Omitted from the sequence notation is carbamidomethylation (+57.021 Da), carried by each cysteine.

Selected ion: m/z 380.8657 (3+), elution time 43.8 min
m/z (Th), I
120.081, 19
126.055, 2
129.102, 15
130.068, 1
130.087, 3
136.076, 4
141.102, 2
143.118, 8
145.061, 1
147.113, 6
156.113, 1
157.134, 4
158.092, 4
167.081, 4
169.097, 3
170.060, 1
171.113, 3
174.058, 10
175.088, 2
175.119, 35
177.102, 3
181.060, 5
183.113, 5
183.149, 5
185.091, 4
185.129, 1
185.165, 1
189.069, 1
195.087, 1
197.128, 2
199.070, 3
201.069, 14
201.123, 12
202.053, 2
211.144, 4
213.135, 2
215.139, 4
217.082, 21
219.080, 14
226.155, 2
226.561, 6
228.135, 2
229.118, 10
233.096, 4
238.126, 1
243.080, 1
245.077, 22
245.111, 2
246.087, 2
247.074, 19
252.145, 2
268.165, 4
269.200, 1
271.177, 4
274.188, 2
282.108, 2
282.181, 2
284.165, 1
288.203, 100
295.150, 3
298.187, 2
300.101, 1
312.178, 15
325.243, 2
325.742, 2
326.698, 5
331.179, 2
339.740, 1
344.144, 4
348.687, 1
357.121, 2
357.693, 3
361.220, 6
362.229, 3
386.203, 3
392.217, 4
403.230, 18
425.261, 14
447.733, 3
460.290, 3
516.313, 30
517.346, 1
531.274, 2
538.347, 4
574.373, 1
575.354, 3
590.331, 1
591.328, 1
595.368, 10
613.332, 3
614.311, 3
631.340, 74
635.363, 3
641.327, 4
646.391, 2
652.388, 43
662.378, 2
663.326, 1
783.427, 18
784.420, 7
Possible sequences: {"IDEMGGLIHR": "near certain"}
Mods: none
Molecular formula: C48H81N15O15S
Monoisotopic mass: 1139.5757 Da
Intensity explained: 26%
Bond coverage: 8 of 9
From protein: Formate hydrogenlyase subunit 3/multisubunit Na+/H+ antiporter, MnhD subunit (Ferpe_2015, H9UEW9)
Organism: Fervidobacterium pennivorans
Order not fixed by the main ion series: I1-D2
Ion assignments:
- 652.388: y6
- 175.119: y1
- 783.427: y7
- 312.178: y2
- 425.261: y3
- 201.123: a2
- 229.118: b2
- 595.368: y5
- 326.698: y6(2+)
- 158.092: y1-NH3
- 538.347: y4
- 392.217: y7(2+)
- 295.150: y2-NH3
- 635.363: y6-NH3
- 447.733: y8-H2O(2+)
- 298.187: y5(2+)
- 213.135: y3(2+)
- 228.135: GGL internal

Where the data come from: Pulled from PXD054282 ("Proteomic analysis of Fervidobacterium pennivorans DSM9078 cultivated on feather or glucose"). Source species: Fervidobacterium pennivorans DSM 9078. Sample details: strain: DSM 9078; genome: CP003260. Digestion protease: trypsin. Spectra from Orbitrap Exploris 480.